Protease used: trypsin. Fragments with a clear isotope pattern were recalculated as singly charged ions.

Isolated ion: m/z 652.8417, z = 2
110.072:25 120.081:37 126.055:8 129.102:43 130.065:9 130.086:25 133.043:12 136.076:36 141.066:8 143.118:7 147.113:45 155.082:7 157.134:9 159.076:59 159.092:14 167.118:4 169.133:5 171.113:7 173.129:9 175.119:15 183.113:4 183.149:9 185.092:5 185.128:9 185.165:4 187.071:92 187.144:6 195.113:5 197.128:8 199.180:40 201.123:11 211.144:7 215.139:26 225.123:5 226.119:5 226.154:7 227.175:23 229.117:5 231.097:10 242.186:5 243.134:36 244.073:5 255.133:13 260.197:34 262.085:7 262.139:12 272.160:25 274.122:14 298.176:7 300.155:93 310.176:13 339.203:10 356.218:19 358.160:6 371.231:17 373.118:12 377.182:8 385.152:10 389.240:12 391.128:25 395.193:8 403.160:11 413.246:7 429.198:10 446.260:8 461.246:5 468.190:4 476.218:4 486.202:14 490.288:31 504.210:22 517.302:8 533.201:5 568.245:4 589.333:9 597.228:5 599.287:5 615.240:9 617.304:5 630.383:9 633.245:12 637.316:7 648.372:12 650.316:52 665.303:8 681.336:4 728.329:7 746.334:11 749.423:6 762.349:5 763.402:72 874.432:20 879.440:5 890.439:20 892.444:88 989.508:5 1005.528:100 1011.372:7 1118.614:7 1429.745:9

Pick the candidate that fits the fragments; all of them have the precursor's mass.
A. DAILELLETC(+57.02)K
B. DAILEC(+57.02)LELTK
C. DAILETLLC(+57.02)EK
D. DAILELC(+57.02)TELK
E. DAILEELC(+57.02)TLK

DAILELC(+57.02)TELK (D).

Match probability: 0.99
Assigned peaks: 129.102 = y1-H2O; 130.086 = y1-NH3; 133.043 = immonium C(cam); 147.113 = y1; 157.134 = int AI-CO; 159.076 = a2; 185.128 = int AI; 187.071 = b2; 199.180 = int IL-CO; 215.139 = int LE-CO; 225.123 = int LE-H2O; 227.175 = int IL; 231.097 = int TE; 242.186 = y2-H2O; 243.134 = int LE; 244.073 = int C(+57.02)T-H2O; 260.197 = y2; 262.085 = int C(+57.02)T; 272.160 = a3; 274.122 = int LC(+57.02); 300.155 = b3; 356.218 = int ILE; 371.231 = y3-H2O; 373.118 = int C(+57.02)TE-H2O; 389.240 = y3; 391.128 = int C(+57.02)TE; 490.288 = y4; 504.210 = int ELC(+57.02)T; 650.316 = y5; 763.402 = y6; 874.432 = y7-H2O; 892.444 = y7; 1005.528 = y8; 1118.614 = y9